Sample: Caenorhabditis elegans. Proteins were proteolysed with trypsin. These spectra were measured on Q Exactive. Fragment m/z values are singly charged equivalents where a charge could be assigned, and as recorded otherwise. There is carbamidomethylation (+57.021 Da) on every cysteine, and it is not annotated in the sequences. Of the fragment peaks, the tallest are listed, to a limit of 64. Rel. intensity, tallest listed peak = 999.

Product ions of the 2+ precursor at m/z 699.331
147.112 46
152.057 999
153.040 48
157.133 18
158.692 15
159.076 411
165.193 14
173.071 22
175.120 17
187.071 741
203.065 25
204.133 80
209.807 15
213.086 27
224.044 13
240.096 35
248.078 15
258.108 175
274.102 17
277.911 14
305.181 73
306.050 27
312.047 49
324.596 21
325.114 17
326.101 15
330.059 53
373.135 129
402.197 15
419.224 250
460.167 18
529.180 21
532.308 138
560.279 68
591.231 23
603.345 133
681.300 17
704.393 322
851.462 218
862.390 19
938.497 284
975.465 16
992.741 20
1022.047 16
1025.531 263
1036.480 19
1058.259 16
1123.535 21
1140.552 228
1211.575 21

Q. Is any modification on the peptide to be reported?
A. None to report.

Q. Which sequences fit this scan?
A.
  DAADSSFTAINTGK - 99%

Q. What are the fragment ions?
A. {"147.112": "y1", "159.076": "a2", "187.071": "b2", "203.065": "internal DS", "204.133": "y2", "240.096": "b3-H2O", "258.108": "b3", "274.102": "internal ADS", "305.181": "y3", "373.135": "b4", "402.197": "y4-NH3", "419.224": "y4", "460.167": "b5", "532.308": "y5", "603.345": "y6", "704.393": "y7", "851.462": "y8", "938.497": "y9", "1025.531": "y10", "1123.535": "y11-NH3", "1140.552": "y11"}

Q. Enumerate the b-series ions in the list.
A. b2, b3, b4 and b5.